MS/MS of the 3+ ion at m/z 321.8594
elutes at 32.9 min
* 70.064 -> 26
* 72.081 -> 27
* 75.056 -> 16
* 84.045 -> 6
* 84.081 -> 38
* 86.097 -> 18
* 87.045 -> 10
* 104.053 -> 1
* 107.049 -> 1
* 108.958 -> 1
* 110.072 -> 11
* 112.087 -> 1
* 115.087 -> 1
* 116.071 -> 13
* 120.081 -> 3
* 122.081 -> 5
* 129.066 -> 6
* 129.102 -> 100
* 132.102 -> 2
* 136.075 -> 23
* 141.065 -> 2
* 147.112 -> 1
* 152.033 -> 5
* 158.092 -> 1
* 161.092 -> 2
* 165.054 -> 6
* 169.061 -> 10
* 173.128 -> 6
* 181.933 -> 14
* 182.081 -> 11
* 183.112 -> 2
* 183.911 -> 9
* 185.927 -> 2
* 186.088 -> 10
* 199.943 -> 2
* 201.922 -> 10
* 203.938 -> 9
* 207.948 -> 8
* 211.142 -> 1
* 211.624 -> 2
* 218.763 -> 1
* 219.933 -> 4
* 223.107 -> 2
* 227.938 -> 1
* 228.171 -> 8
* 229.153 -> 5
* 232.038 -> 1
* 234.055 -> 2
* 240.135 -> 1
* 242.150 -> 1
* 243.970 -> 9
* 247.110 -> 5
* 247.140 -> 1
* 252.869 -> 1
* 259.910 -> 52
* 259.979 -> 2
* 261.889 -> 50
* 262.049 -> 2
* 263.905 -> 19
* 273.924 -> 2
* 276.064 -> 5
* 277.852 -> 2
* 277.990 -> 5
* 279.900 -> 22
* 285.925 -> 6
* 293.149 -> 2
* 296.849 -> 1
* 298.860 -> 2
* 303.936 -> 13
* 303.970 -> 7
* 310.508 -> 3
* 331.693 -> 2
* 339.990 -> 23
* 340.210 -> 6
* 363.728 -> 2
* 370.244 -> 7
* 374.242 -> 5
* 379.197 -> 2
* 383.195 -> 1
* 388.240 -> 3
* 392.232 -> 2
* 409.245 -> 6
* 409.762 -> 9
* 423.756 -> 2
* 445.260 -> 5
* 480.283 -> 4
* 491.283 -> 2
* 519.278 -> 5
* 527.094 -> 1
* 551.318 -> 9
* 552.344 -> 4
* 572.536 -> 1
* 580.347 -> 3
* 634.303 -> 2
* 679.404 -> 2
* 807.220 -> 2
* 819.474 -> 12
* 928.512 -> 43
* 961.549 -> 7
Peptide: GQVKAAVKY (prob. 0.90)
Modifications: none; Elemental formula: C44H74N12O12; Calculated mass: 962.5549 Da; Matched intensity: 19%; Source protein: Aldo-keto reductase family 1 member A1 (AKR1A1, P14550); Position in protein: 27-35; Taxon: Homo sapiens; Order taken from the database: G1-Q2, V7-K8
Fragment matches:
182.081,y1
409.245,y3
480.283,y4
551.318,y5
340.210,y6^2
186.088,b2
293.149,y2-NH3
331.693,y6-NH3^2
445.260,y8-NH3^2
169.061,b2-NH3
158.092,a2
72.081,imm. V
84.045,imm. Q-NH3
84.081,imm. K-NH3
136.075,imm. Y

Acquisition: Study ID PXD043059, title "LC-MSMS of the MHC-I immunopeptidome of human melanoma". Sampled organism(s): Homo sapiens. Recorded for this sample: extract: MHC class I immunoprecipitated peptides. No digest: the peptides were measured without adding a protease. Acquired on orbitrap.